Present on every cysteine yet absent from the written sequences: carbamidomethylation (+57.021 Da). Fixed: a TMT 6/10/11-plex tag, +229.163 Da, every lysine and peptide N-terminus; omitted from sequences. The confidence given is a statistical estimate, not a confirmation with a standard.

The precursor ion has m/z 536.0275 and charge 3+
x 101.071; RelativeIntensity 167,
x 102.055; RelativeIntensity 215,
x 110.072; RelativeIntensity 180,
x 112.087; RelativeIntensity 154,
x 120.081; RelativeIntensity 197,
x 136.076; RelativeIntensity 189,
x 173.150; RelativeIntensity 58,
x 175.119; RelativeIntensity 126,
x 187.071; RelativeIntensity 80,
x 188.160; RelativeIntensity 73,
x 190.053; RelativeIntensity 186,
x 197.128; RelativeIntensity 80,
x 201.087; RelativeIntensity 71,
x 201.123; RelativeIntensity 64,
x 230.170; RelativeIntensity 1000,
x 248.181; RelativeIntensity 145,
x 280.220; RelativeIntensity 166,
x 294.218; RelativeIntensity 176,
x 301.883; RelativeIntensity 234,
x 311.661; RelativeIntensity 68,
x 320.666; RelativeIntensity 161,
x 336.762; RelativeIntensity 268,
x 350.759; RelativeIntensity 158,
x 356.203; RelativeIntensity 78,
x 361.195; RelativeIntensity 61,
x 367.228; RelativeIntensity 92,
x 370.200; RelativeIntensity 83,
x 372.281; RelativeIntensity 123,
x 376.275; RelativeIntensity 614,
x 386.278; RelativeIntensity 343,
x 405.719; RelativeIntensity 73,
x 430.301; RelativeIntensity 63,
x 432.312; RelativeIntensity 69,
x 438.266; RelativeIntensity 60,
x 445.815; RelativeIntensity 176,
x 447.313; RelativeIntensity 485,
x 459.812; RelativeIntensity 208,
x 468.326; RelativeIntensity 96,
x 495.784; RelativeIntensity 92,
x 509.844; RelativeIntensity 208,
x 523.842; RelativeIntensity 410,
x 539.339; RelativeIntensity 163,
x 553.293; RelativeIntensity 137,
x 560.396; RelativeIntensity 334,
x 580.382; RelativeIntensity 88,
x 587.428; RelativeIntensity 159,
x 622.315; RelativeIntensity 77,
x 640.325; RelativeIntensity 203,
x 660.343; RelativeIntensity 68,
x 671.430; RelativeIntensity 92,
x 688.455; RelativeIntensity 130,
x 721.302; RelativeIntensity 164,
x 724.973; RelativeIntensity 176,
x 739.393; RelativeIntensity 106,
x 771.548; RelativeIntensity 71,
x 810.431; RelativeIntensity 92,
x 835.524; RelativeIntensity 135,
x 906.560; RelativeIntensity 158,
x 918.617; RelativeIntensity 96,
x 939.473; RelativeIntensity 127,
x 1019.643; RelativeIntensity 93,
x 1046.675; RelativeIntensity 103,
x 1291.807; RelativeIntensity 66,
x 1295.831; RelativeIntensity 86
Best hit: KIAFQLAK [99%]
Modified residues: only the fixed ones
Backbone bonds with an ion: 7 of 7
Taxon: Mus musculus
Measured neutral mass: 1605.061 Da
Annotated peaks: immonium Q (101.071) | immonium F (120.081) | tag ion (230.170) | b1++ (294.218) | b2++ (350.759) | y1 (376.275) | b3++ (386.278) | y2 (447.313) | b4++ (459.812) | b5++ (523.842) | y3 (560.396) | b6++ (580.382) | b1 (587.428) | y4-NH3 (671.430) | y4 (688.455) | b3 (771.548) | y5 (835.524) | y6 (906.560) | b4 (918.617) | y7 (1019.643) | b5 (1046.675)

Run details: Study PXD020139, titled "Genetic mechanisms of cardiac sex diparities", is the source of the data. The sample under study is from Mus musculus. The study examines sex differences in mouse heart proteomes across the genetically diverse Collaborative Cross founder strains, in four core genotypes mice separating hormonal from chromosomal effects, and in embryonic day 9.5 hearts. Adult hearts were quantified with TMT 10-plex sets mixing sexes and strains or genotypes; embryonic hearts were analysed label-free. Sample details: material: heart; mixed conditions: sexes and strains or genotypes in one TMT set; fraction: 3. The digesting enzyme was trypsin. Acquisition: HCD on Q Exactive HF.